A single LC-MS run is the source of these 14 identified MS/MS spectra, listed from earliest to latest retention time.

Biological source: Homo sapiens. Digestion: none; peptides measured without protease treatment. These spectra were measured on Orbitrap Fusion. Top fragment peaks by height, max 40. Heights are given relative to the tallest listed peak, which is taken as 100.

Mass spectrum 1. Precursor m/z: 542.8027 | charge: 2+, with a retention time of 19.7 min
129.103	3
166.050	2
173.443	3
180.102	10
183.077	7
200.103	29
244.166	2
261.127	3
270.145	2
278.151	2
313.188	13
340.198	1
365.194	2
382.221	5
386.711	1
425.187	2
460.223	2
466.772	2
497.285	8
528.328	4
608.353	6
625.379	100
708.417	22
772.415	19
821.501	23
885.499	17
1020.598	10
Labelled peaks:
y2 +PK	244.17
y5 +GAR	528.33
y6 +P	625.38
y7 +M[Oxidation]	772.42
y7++	386.71
y8 +I	885.50
b2 +AQ	200.10
b3 +I	313.19
b4 +M[Oxidation]	460.22
y1-H2O	129.10
y6-NH3	608.35
y7-CH4SO	708.42
y8-CH4SO	821.50
b2-NH3	183.08
int(IM[Oxidation])	261.13
int(PGAR)	382.22
Best candidate: AQIM[Oxidation]PGARPK
Estimated confidence: near certain, 99%
Other possibilities: none found
Chemical formula: C46H81N15O13S; Precursor error: +4.6 ppm; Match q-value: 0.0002; Organism: Homo sapiens; Residues whose order the peaks leave open: A1-Q2, G6-R8, P9-K10

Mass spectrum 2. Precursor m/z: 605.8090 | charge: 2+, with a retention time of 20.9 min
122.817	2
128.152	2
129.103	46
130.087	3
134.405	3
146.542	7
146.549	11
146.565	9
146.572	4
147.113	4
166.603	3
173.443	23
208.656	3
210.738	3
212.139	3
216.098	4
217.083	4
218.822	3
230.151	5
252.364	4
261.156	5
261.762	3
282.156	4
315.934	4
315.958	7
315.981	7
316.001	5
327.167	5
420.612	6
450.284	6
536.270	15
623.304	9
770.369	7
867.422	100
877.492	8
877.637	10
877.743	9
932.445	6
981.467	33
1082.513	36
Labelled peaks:
y1 +K	147.11
y2 +N	261.16
y5 +SST	536.27
y6 +S	623.30
y7 +F	770.37
y8 +P	867.42
y9 +N	981.47
y10 +T	1082.51
b2 +KT	230.15
y1-H2O	129.10
y1-NH3	130.09
b2-H2O	212.14
b3-NH3	327.17
b9-H2O	932.45
int(TN)	216.10
Best candidate: KTNPFSSSTNK
Estimated confidence: near certain, 99%
Other possibilities: none found
Chemical formula: C51H83N15O19; Precursor error: +3.7 ppm; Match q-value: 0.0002; Organism: Homo sapiens; Residues whose order the peaks leave open: S7-T9

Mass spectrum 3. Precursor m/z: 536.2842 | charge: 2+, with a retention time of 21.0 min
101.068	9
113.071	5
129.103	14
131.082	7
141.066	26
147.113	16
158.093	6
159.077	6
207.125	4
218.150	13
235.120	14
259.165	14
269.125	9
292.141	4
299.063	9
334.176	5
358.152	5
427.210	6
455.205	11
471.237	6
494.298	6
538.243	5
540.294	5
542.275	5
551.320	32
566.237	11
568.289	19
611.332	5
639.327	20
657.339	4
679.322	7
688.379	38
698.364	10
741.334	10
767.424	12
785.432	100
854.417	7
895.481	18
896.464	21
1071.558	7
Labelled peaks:
y1 +K	147.11
y2 +A	218.15
y4 +YL	494.30
y5 +G	551.32
y6 +H	688.38
y7 +P	785.43
b2 +GT	159.08
b7	741.33
b8 +L	854.42
y1-H2O	129.10
y8-NH3	896.46
b2-H2O	141.07
b3-H2O	269.13
a2	131.08
parent	1071.56
int(PH-CO)	207.13
int(PH)	235.12
int(PHG)	292.14
int(GYL)	334.18
int(HGY)	358.15
int(PHGY)	455.21
int(HGYL)	471.24
int(PHGYL)	568.29
int(PHGYLA)	639.33
Best candidate: GTQPHGYLAK
Estimated confidence: near certain, 99%
Other possibilities: none found
Chemical formula: C48H74N14O14; Precursor error: +2.8 ppm; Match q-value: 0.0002; Organism: Homo sapiens; Residues whose order the peaks leave open: G1-T2

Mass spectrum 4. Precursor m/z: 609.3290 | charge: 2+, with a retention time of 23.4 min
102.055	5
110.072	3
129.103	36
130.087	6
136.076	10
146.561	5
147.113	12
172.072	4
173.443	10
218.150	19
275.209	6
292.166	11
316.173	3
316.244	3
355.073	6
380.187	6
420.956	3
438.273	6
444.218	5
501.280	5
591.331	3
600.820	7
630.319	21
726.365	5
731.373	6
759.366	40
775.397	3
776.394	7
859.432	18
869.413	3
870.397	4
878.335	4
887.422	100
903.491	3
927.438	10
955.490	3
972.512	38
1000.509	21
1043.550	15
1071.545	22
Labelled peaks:
y1 +K	147.11
y2 +A	218.15
b5	501.28
b6 +E	630.32
b7 +E	759.37
b7++	380.19
b8 +Q	887.42
b8++	444.22
b9 +I	1000.51
b10 +A	1071.55
y1-H2O	129.10
y1-NH3	130.09
b8-H2O	869.41
b8-NH3	870.40
a7	731.37
a8	859.43
a9	972.51
a10	1043.55
parent-NH3++	600.82
immonium E	102.06
Best candidate: RSLGSEEQIAK
Estimated confidence: near certain, 99%
Other possibilities: none found
Chemical formula: C50H88N16O19; Precursor error: +1.9 ppm; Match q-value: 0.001; Organism: Homo sapiens; Residues whose order the peaks leave open: R1-S5

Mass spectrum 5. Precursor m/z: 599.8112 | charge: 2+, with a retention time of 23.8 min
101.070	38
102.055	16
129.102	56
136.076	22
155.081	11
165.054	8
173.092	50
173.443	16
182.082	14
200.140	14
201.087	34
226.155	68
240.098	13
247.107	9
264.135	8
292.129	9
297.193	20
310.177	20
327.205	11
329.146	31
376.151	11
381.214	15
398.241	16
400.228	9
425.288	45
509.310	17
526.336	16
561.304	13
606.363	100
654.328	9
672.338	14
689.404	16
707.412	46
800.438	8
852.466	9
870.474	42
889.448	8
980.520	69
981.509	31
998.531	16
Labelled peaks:
y1 +Y	182.08
y2 +K	310.18
y3 +A	381.21
y4 +K	509.31
y5 +P	606.36
y6 +T	707.41
y7 +Y	870.47
y8 +Q	998.53
b2 +AE	201.09
b3 +Q	329.15
b8	889.45
y6-H2O	689.40
y7-H2O	852.47
y8-H2O	980.52
y8-NH3	981.51
a2	173.09
int(KA)	200.14
int(PK)	226.16
int(QY-CO)	264.14
int(QY)	292.13
int(PKA)	297.19
int(TPK)	327.21
int(TPKA)	398.24
int(PKAK)	425.29
immonium Q	101.07
immonium E	102.06
immonium Y	136.08
Best candidate: AEQYTPKAKY
Estimated confidence: near certain, 99%
Other possibilities: none found
Chemical formula: C55H83N13O17; Precursor error: +4.1 ppm; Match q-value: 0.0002; Organism: Homo sapiens; Residues whose order the peaks leave open: A1-E2

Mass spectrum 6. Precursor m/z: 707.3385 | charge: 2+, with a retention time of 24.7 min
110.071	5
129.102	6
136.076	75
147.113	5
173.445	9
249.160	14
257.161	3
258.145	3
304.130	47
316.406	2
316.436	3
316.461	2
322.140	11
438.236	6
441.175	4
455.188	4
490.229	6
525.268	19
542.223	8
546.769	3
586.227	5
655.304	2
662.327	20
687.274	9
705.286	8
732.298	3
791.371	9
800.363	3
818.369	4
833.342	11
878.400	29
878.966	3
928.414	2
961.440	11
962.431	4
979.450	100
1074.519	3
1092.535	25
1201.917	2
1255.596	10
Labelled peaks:
y1 +K	147.11
y3 +YQ	438.24
y4 +S	525.27
y5 +H	662.33
y6 +E	791.37
y7 +S	878.40
y8 +T	979.45
y8++	490.23
y9 +I	1092.54
y9++	546.77
y10 +Y	1255.60
b3 +GTY	322.14
y1-H2O	129.10
y2-H2O	257.16
y2-NH3	258.15
y8-H2O	961.44
y8-NH3	962.43
y9-H2O	1074.52
b3-H2O	304.13
int(SEHS)	441.18
int(TSEH)	455.19
immonium H	110.07
immonium Y	136.08
Best candidate: GTYITSEHSYQK
Estimated confidence: near certain, 99%
Other possibilities: none found
Chemical formula: C62H92N16O22; Precursor error: +3.7 ppm; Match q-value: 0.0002; Organism: Homo sapiens; Residues whose order the peaks leave open: G1-T2, Y10-Q11

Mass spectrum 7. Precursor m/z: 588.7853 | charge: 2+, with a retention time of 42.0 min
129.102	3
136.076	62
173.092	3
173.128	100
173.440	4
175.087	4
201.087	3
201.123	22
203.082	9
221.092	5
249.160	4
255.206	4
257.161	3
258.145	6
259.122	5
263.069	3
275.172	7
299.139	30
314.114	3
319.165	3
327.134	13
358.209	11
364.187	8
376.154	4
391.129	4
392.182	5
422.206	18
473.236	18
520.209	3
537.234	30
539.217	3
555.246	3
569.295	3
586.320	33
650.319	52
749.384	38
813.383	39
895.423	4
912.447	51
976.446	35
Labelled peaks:
y2 +QK	275.17
y3 +M[Oxidation]	422.21
y4 +D	537.23
y5 +I	650.32
y6 +Y	813.38
y7 +Y	976.45
b2 +SI	201.12
b3 +Y	364.19
y1-H2O	129.10
y2-H2O	257.16
y2-NH3	258.15
y3-CH4SO	358.21
y4-CH4SO	473.24
y4-NH3	520.21
y5-CH4SO	586.32
y6-CH4SO	749.38
y7-CH4SO	912.45
a2	173.13
int(DM[Oxidation])	263.07
int(YY-CO)	299.14
int(YY)	327.13
int(IDM[Oxidation])	376.15
int(DM[Oxidation]Q)	391.13
int(YID)	392.18
int(YIDM[Oxidation])	539.22
int(YYID)	555.25
immonium Y	136.08
Best candidate: SIYYIDM[Oxidation]QK
Estimated confidence: near certain, 99%
Other possibilities: none found
Chemical formula: C53H81N11O17S; Precursor error: +2.4 ppm; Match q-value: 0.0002; Organism: Homo sapiens; Residues whose order the peaks leave open: S1-I2, Q8-K9

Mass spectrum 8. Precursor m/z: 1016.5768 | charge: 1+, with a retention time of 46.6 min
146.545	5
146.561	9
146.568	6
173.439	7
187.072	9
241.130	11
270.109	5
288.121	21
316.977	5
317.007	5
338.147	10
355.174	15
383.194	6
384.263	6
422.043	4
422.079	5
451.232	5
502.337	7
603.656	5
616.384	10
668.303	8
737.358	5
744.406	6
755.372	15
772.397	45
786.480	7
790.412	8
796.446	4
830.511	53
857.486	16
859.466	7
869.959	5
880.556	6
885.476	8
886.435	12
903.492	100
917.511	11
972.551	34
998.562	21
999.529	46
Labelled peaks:
y4	502.34
y5 +N	616.38
y7 +TI	830.51
b2 +GE	187.07
b3 +T	288.12
b7	772.40
b8 +L	885.48
b4-H2O	383.19
b7-NH3	755.37
a7	744.41
a8	857.49
parent-H2O	998.56
Best candidate: GETINTRLI
Estimated confidence: near certain, 99%
Other possibilities: none found
Chemical formula: C43H77N13O15; Precursor error: +3.3 ppm; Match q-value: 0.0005; Organism: Homo sapiens; Residues whose order the peaks leave open: G1-E2, T6-R7

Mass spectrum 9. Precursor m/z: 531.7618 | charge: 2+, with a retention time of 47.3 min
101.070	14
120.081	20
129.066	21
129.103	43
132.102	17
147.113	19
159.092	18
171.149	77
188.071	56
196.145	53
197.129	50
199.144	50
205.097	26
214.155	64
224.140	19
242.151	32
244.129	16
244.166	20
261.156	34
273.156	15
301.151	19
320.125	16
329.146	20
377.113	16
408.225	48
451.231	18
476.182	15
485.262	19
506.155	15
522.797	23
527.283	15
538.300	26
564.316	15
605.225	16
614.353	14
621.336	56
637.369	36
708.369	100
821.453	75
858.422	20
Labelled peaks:
y1 +W	205.10
y2 +D	320.13
b6	614.35
b8 +ED	858.42
immonium W	159.09
Best candidate: KEISGVEDW
Estimated confidence: very likely, 90%
Other possibilities: none found
Chemical formula: C47H71N11O17; Precursor error: +5.7 ppm; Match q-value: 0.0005; Organism: Homo sapiens; Residues whose order the peaks leave open: K1-V6

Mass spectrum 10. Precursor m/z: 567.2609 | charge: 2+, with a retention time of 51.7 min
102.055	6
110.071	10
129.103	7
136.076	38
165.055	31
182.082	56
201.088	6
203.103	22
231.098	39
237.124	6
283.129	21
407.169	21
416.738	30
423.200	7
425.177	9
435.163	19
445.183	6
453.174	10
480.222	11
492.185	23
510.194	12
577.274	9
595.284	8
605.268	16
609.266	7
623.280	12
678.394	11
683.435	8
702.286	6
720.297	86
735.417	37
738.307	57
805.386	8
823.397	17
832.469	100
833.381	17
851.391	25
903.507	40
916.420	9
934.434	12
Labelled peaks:
y1 +Y	182.08
y2 +T	283.13
b4	453.17
b5 +G	510.19
b6 +L	623.28
b7 +D	738.31
b8 +L	851.39
b4-H2O	435.16
b5-H2O	492.19
b6-H2O	605.27
b7-H2O	720.30
b8-H2O	833.38
b9-H2O	934.43
a1	102.06
a2	231.10
a4	425.18
a6	595.28
a8	823.40
int(HGLD)	423.20
immonium H	110.07
immonium Y	136.08
Best candidate: EEGHGLDLTY
Estimated confidence: near certain, 99%
Other possibilities: none found
Chemical formula: C49H72N12O19; Precursor error: +3.2 ppm; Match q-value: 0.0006; Organism: Homo sapiens; Residues whose order the peaks leave open: E1-H4
Probably co-isolated: TEAPGNLRLY [z=2] - y5 678.39, y6 735.42, y7 832.47, y8 903.51

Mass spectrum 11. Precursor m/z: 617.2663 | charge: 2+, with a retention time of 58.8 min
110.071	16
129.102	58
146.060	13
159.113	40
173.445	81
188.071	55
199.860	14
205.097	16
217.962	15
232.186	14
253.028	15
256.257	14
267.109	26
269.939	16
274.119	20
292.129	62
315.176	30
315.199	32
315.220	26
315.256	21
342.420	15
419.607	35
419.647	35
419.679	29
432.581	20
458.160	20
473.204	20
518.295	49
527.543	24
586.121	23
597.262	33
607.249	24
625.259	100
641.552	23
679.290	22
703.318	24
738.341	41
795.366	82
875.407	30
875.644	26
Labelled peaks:
y1 +W	205.10
y2 +S	292.13
b2 +HE	267.11
b6	625.26
b7 +L	738.34
b8 +G	795.37
y2-H2O	274.12
b6-H2O	607.25
a6	597.26
immonium H	110.07
Best candidate: HESDGVLGM[Oxidation]SW
Estimated confidence: near certain, 99%
Other possibilities: none found
Chemical formula: C52H76N14O19S; Precursor error: +3.9 ppm; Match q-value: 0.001; Organism: Homo sapiens; Residues whose order the peaks leave open: H1-E2, S3-V6

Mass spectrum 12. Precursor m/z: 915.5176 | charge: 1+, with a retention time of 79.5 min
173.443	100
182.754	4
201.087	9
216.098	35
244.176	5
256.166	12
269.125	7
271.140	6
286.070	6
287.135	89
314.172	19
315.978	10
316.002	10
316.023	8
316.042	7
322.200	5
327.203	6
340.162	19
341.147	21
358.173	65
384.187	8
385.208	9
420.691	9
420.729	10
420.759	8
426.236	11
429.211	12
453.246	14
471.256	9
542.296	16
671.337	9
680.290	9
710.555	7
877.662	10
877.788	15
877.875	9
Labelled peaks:
b2 +SQ	216.10
b3 +A	287.14
b4 +A	358.17
b5 +I	471.26
b6 +A	542.30
b7 +E	671.34
b4-H2O	340.16
b4-NH3	341.15
b5-H2O	453.25
int(AE)	201.09
int(AAI)	256.17
int(QAA)	271.14
int(IAE)	314.17
int(AAIA)	327.20
int(AIAE)	385.21
Best candidate: SQAAIAELL
Estimated confidence: near certain, 99%
Other possibilities: none found
Chemical formula: C40H70N10O14; Precursor error: +3.3 ppm; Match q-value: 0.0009; Organism: Homo sapiens; Residues whose order the peaks leave open: S1-Q2

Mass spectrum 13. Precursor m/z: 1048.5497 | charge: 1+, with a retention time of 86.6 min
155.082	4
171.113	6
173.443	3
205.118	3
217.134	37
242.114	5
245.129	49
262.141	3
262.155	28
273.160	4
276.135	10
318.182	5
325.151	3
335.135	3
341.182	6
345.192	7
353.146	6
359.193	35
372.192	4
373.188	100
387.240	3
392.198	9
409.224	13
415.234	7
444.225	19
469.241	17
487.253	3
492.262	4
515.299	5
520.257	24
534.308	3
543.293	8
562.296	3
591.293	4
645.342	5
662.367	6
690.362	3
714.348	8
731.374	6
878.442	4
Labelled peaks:
y2 +SV	205.12
y3 +G	262.14
y4 +P	359.19
y5 +Q	487.25
y7 +PF	731.37
y8 +F	878.44
b2 +AV	171.11
b3 +F	318.18
b4 +P	415.23
b6 +FQ	690.36
y4-H2O	341.18
y5-H2O	469.24
y7-NH3	714.35
a4	387.24
a6	662.37
int(PGS)	242.11
int(PFQ)	373.19
int(FPF)	392.20
int(FPFQ)	520.26
Best candidate: AVFPFQPGSV
Estimated confidence: near certain, 99%
Other possibilities: none found
Chemical formula: C51H73N11O13; Precursor error: +3.3 ppm; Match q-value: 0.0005; Organism: Homo sapiens; Residues whose order the peaks leave open: A1-V2, S9-V10

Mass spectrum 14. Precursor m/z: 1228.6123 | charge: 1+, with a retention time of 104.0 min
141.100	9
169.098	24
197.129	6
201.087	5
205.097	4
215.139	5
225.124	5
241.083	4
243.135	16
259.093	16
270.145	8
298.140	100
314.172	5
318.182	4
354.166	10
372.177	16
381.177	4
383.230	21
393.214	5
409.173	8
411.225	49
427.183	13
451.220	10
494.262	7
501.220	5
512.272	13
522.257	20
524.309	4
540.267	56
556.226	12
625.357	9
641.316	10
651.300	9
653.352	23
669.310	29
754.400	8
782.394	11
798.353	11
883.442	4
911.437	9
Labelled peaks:
y1 +W	205.10
y2 +L	318.18
b2 +EE	259.09
b3 +L	372.18
b5 +PA	540.27
b6 +E	669.31
b7 +I	782.39
b8 +E	911.44
b5-H2O	522.26
b6-H2O	651.30
a5	512.27
a6	641.32
a7	754.40
a8	883.44
int(PAE)	298.14
int(AEI)	314.17
int(ELPA)	411.23
int(PAEIEL)	653.35
Best candidate: EELPAEIELW
Estimated confidence: near certain, 99%
Other possibilities: none found
Chemical formula: C57H85N11O19; Precursor error: +2.2 ppm; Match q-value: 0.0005; Organism: Homo sapiens; Residues whose order the peaks leave open: P4-A5